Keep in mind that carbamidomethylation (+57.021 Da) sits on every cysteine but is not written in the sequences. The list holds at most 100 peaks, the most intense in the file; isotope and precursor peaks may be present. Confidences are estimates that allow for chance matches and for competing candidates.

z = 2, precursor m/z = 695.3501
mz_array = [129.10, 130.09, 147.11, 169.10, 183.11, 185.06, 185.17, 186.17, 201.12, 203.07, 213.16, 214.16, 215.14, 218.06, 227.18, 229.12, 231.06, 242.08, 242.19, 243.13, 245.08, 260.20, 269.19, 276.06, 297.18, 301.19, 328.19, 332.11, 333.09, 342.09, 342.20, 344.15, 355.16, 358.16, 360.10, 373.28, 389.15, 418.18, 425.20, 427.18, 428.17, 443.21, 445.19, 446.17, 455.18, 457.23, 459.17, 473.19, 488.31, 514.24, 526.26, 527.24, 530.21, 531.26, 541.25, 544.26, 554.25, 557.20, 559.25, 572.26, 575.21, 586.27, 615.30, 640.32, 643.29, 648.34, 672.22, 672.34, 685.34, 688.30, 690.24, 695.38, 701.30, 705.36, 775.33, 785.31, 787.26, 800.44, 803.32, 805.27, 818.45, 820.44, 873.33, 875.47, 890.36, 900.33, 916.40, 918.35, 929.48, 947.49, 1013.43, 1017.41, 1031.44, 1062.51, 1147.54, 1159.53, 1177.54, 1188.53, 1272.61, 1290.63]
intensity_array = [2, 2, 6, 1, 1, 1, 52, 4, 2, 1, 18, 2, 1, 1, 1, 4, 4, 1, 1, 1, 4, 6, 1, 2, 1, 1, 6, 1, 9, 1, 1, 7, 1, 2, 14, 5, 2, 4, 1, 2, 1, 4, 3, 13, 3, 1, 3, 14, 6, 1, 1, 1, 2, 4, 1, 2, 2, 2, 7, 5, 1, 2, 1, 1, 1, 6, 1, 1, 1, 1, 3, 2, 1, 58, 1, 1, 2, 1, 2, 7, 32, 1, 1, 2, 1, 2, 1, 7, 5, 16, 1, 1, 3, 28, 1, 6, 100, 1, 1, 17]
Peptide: VLDDEIGCDIIK
Confidence in the match: very high
Monoisotopic mass: 1388.6857 Da
Mass error: -0.1 ppm
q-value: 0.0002
Protein: KRR1 small subunit processome component (LOC113498520, A0A7E5W170)
Species: Trichoplusia ni
Fragment matches: y10 at 1177.54; y6 at 705.36; a2 at 185.17; y7 at 818.45; y9 at 1062.51; b2 at 213.16; y11 at 1290.63; y8 at 947.49; internal DDE at 360.10; internal LDDE at 473.19; internal IGCD at 446.17; internal GCD at 333.09; internal LDD at 344.15; y10-H2O at 1159.53; y2 at 260.20; b3 at 328.19; y5 at 648.34; y1 at 147.11; y4 at 488.31; b5 at 572.26; y8-H2O at 929.48; y3 at 373.28; a2 M+1 at 186.17; internal DD at 231.06; internal DE at 245.08; internal LD at 229.12; b4 at 443.21; y1-NH3 at 130.09; internal DEI at 358.16; b5-H2O at 554.25; internal CDI at 389.15; a5 at 544.26; internal LD-CO at 201.12; y1-H2O at 129.10; b2 M+1 at 214.16; internal CD at 276.06; y11-H2O at 1272.61; internal DDE-H2O at 342.09; b9 at 1017.41; internal DII at 342.20; b6 at 685.34; internal EI at 243.13; internal DD-CO at 203.07; internal GC at 218.06; b4-H2O at 425.20; y2-H2O at 242.19; internal EI-CO at 215.14; y7-H2O at 800.44; internal II at 227.18

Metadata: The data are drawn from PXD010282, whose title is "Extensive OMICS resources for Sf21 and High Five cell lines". The study's record names Spodoptera frugiperda and Trichoplusia ni. The sample: strain: High Five; material: cells; extract: tryptic peptides, high pH reversed-phase prefractionated; method: MaxQuant Andromeda peak list, HCD FTMS. The digesting enzyme was trypsin. Note that fragments of known charge are reported as if singly charged.